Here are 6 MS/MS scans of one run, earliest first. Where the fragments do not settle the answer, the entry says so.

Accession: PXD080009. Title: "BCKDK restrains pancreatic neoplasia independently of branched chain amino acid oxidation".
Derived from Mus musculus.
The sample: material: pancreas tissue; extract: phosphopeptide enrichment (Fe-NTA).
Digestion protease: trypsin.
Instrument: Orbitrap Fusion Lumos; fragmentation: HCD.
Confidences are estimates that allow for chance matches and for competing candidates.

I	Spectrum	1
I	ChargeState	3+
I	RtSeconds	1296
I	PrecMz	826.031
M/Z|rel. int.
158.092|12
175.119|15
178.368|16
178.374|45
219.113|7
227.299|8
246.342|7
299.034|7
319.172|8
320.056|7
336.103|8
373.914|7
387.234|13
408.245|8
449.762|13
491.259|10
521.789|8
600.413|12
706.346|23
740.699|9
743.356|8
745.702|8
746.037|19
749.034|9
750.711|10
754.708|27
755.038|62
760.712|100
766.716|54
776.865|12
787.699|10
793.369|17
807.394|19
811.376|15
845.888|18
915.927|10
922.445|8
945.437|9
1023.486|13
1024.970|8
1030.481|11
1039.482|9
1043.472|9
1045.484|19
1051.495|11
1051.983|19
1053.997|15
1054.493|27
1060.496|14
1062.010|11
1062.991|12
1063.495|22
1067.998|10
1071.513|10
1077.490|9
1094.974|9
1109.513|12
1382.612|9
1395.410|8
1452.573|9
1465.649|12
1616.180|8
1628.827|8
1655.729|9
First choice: [TMTpro]-ERS[Phospho]RT[Phospho]GSESSQTGASATSGR (0.45) / [TMTpro]-ERS[Phospho]RTGS[Phospho]ESSQTGASATSGR (0.40)
The doubt is over which residue is modified.
Assigned peaks, assuming the first: 175.119 [y1], 319.172 [y3], 491.259 [y5], 706.346 [y8], 807.394 [y9], 1109.513 [y12], 1382.612 [y15], 158.092 [y1-NH3], 1465.649 [y16-H3PO4], 811.376 [y17-H3PO4++], 408.245 [b4-H3PO4++], 793.369 [precursor-H3PO4+++]

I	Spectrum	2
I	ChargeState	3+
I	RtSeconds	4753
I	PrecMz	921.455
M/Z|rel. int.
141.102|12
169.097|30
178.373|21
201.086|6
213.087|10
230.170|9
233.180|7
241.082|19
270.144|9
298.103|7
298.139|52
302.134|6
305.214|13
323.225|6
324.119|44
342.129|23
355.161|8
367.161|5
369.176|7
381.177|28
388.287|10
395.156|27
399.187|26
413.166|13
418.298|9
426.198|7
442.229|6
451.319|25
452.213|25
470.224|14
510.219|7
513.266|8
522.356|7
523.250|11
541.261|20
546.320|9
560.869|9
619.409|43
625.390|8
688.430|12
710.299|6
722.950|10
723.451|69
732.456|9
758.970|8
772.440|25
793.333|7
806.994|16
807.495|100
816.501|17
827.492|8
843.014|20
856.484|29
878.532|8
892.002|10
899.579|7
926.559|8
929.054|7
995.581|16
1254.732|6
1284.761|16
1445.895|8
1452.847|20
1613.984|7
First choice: [Acetyl]-S[Phospho]ETAPAETAAPAPVEK[TMTpro]S[Phospho]PAK[TMTpro] (0.60) / [Acetyl]-SET[Phospho]APAETAAPAPVEK[TMTpro]S[Phospho]PAK[TMTpro] (0.40)
The doubt is over which residue is modified.
Assigned peaks, assuming the first: 451.319 [y1], 522.356 [y2], 619.409 [y3], 772.440 [y8++], 856.484 [y10++], 892.002 [y11++], 688.430 [y4-H3PO4], 560.869 [y5-H3PO4++], 625.390 [y6-H3PO4++], 1445.895 [y8-H3PO4], 723.451 [y8-H3PO4++], 758.970 [y9-H3PO4++], 1613.984 [y10-H3PO4], 807.495 [y10-H3PO4++], 843.014 [y11-H3PO4++], 878.532 [y12-H3PO4++], 929.054 [y13-H3PO4++], 241.082 [b2-H3PO4], 342.129 [b3-H3PO4], 413.166 [b4-H3PO4], 510.219 [b5-H3PO4], 710.299 [b7-H3PO4], 141.102 [internal AP-CO], 169.097 [internal AP], 201.086 [internal AE], 270.144 [internal TAP], 298.139 [internal PAE], 302.134 [internal ETA], 369.176 [internal APAE], 399.187 [internal ETAP], 470.224 [internal PAETA], 541.261 [internal PAETAA], 926.559 [internal PAPVEK[TMTpro]], 305.214 [intact tag]

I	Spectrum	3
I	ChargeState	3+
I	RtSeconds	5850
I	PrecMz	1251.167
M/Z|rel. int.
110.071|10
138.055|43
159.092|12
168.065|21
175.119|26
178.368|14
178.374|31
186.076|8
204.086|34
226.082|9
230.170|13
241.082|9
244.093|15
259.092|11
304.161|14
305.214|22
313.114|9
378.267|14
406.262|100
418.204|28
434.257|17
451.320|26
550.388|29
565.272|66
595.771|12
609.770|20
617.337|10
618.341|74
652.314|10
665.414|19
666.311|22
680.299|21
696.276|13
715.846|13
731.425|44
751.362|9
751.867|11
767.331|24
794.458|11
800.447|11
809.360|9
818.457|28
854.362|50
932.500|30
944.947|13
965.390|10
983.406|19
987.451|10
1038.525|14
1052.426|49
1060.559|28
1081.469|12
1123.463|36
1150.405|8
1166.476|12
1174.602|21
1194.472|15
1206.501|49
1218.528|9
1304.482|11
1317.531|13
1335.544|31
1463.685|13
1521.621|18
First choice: [TMTpro]-TPDLSNQNSSDQANEEWET[Phospho]AS[Phospho]ESSDFNER (0.95)
Assigned peaks: 175.119 [y1], 304.161 [y2], 418.204 [y3], 565.272 [y4], 680.299 [y5], 767.331 [y6], 854.362 [y7], 983.406 [y8], 1150.405 [y9], 406.262 [b1], 618.341 [b3], 731.425 [b4], 818.457 [b5], 932.500 [b6], 1060.559 [b7], 1174.602 [b8], 1463.685 [b11], 965.390 [y8-H2O], 1052.426 [y9-H3PO4], 1123.463 [y10-H3PO4], 1304.482 [y11-H3PO4], 800.447 [b5-H2O], 378.267 [a1], 241.082 [internal EE-H2O], 244.093 [internal DQ], 259.092 [internal EE], 159.092 [W immonium], 305.214 [intact tag]

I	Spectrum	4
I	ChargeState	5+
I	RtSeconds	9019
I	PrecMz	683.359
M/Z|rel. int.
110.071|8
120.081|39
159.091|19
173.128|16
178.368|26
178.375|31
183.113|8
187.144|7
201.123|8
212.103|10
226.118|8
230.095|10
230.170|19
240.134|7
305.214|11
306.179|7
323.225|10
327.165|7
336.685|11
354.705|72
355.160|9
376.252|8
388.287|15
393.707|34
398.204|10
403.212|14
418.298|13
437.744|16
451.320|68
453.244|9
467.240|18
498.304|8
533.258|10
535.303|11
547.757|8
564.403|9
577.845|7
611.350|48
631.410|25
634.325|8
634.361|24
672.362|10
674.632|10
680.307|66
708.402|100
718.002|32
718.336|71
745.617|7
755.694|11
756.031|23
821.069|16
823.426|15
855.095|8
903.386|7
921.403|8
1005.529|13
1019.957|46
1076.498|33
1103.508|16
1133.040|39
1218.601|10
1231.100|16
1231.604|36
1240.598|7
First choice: [TMTpro]-TEHNFC[Carbamidomethyl]SEETVREDILLTLLPC[Carbamidomethyl]K[TMTpro] (0.90)
Assigned peaks: 451.320 [y1], 611.350 [y2], 306.179 [y2++], 708.402 [y3], 354.705 [y3++], 535.303 [b2], 672.362 [b3], 336.685 [b3++], 393.707 [b4++], 467.240 [b5++], 1019.957 [b14++], 680.307 [b14+++], 1076.498 [b15++], 718.002 [b15+++], 1133.040 [b16++], 755.694 [b16+++], 1231.100 [b18-H2O++], 1231.604 [b18-NH3++], 173.128 [internal TV-CO], 183.113 [internal TV-H2O], 201.123 [internal TV], 110.071 [H immonium], 120.081 [F immonium], 305.214 [intact tag], 718.336 [b15+++ isotope], 756.031 [b16+++ isotope]

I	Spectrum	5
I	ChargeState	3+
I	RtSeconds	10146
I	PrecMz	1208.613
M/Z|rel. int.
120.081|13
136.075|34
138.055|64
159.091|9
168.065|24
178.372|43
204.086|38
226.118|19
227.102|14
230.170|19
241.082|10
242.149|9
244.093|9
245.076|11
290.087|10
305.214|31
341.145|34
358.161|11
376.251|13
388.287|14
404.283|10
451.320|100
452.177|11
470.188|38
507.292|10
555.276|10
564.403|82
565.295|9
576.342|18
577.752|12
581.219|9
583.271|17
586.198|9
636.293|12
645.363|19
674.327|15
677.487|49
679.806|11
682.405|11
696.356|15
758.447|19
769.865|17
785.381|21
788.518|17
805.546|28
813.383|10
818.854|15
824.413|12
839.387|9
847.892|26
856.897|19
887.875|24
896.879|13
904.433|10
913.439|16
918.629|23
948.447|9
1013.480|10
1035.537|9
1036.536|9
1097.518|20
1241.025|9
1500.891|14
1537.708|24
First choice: [TMTpro]-RDSIC[Carbamidomethyl]SSVS[Phospho]MESSLAEPQDELLQILK[TMTpro] (0.30) / [TMTpro]-RDS[Phospho]IC[Carbamidomethyl]SSVSMESSLAEPQDELLQILK[TMTpro] (0.30) / [TMTpro]-RDSIC[Carbamidomethyl]SS[Phospho]VSMESSLAEPQDELLQILK[TMTpro] (0.15) / [TMTpro]-RDSIC[Carbamidomethyl]S[Phospho]SVSMESSLAEPQDELLQILK[TMTpro] (0.10)
The doubt is over which residue is modified.
Assigned peaks, assuming the first: 451.320 [y1], 564.403 [y2], 677.487 [y3], 805.546 [y4], 918.629 [y5], 1500.891 [y10], 576.342 [b2], 818.854 [b11++], 788.518 [y4-NH3], 645.363 [b3-H2O], 758.447 [b4-H2O], 679.806 [b9-H2O++], 769.865 [b11-H3PO4++], 813.383 [b12-H3PO4++], 856.897 [b13-H3PO4++], 896.879 [b13-H2O++], 913.439 [b14-H3PO4++], 1013.480 [b16-H3PO4++], 341.145 [internal PQD], 358.161 [internal DEL], 470.188 [internal EPQD], 583.271 [internal PQDEL], 696.356 [internal PQDELL], 305.214 [intact tag]

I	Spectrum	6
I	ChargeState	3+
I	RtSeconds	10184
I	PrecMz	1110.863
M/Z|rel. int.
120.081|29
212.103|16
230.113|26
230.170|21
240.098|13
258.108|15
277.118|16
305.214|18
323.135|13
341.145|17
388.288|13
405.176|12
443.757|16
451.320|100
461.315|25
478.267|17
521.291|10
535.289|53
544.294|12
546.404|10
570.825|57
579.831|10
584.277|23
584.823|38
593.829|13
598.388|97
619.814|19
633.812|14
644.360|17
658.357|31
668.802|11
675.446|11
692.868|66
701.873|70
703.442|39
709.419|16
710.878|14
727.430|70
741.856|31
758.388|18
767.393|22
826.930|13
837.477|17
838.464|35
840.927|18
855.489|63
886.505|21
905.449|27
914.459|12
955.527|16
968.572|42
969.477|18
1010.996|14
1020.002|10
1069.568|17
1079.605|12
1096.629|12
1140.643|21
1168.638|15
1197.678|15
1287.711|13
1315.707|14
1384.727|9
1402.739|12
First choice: [TMTpro]-RIEGGS[Phospho]SNVFSMFEQT[Phospho]QIQEFK[TMTpro] (0.55) / [TMTpro]-RIEGGS[Phospho]S[Phospho]NVFSMFEQTQIQEFK[TMTpro] (0.20) / [TMTpro]-RIEGGS[Phospho]SNVFS[Phospho]MFEQTQIQEFK[TMTpro] (0.20)
The doubt is over which residue is modified.
Assigned peaks, assuming the first: 451.320 [y1], 598.388 [y2], 727.430 [y3], 855.489 [y4], 968.572 [y5], 1096.629 [y6], 461.315 [b1], 703.442 [b3], 709.419 [y3-H2O], 837.477 [y4-H2O], 838.464 [y4-NH3], 1079.605 [y6-NH3], 886.505 [b6-H3PO4], 443.757 [b6-H3PO4++], 544.294 [b8-H3PO4++], 584.277 [b8-H2O++], 593.829 [b9-H3PO4++], 633.812 [b9-H2O++], 710.878 [b11-H3PO4++], 914.459 [b14-H3PO4++], 546.404 [a2], 675.446 [a3], 230.113 [internal EQ-CO], 240.098 [internal EQ-H2O], 258.108 [internal EQ], 277.118 [internal FE], 405.176 [internal FEQ], 120.081 [F immonium], 305.214 [intact tag]